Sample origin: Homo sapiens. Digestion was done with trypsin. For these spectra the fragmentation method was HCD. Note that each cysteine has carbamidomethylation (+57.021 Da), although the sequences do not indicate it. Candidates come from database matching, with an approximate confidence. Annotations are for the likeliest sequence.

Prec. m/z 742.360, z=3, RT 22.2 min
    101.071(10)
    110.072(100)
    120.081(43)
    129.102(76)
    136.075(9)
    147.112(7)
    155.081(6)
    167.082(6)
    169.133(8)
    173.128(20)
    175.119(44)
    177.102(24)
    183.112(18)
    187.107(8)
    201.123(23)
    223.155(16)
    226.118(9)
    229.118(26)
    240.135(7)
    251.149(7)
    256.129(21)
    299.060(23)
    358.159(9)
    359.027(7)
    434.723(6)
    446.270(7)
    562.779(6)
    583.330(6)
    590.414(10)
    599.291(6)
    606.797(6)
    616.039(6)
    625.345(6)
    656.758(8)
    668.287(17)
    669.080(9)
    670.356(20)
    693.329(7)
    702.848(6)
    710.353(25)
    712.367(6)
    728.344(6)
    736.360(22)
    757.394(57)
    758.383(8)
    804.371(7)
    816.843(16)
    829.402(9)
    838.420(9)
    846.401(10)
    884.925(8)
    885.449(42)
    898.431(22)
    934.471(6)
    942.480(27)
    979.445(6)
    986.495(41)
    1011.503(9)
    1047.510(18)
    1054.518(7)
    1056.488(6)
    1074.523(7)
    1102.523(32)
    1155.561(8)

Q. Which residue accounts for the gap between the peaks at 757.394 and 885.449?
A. A residue mass of 128.059, that of glutamine (Q), matches the observed gap of 128.055.

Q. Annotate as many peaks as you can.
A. 175.119 (y1+ +R); 446.270 (y4+ +ASL); 583.330 (y5+ +H); 670.356 (y6+ +S); 757.394 (y7+ +S); 885.449 (y8+ +Q); 986.495 (y9+ +T); 884.925 (y15++); 934.471 (y16++ +V); 1056.488 (y18++ +DE); 229.118 (b2+ +LD); 358.159 (b3+ +E); 829.402 (b7+); 942.480 (b8+ +L); 1102.523 (b9+ +C); 201.123 (a2+); 1074.523 (a9+); 736.360 (parent-H2O+++); 187.107 (int. VS); 101.071 (immonium Q); 110.072 (immonium H)

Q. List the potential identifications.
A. LDEVSRELCHTQSSHASLR 99%

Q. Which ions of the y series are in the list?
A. y1, y4, y5, y6, y7, y8, y9, y15, y16 and y18.

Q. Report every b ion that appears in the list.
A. b2, b3, b7, b8 and b9.

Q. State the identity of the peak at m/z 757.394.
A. The annotation at m/z 757.394 is y7+, which stands for the last 7 residues (SSHASLR), charge 1+.